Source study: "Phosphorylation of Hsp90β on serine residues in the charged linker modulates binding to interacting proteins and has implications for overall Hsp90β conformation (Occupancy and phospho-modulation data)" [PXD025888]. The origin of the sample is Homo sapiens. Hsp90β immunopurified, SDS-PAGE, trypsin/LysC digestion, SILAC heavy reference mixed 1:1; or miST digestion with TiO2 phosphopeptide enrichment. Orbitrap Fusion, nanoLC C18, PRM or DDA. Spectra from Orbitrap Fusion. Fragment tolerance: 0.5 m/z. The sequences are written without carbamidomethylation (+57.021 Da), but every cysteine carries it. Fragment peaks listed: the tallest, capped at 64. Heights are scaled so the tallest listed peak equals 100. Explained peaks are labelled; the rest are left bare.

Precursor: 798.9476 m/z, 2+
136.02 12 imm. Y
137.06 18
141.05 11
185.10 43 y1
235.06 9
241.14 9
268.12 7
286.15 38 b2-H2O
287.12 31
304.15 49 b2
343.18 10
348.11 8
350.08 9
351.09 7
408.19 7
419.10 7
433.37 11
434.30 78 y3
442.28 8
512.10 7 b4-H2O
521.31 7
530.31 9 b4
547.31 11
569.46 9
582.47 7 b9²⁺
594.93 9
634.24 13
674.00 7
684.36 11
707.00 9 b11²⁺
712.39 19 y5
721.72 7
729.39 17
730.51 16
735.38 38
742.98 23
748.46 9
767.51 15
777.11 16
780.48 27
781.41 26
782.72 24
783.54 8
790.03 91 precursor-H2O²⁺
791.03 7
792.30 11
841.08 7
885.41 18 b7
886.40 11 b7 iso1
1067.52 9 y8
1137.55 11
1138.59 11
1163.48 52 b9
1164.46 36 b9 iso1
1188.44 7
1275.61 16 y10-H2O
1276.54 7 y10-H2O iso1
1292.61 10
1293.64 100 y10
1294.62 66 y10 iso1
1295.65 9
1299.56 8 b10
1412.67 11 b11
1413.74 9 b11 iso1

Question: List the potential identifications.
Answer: HR(+10)PELIEYDK(+8)LR(+10)
Posterior probability: 99%

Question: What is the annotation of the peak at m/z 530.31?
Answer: The signal at m/z 530.31 corresponds to b4, namely the first 4 residues (HRPE), charge 1+.

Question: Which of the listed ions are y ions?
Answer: y1, y3, y5, y8 and y10.

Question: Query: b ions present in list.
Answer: b2, b4, b7, b9, b10 and b11.

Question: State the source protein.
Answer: Alpha-actinin-4 (ACTN4, O43707), residues 205 to 216.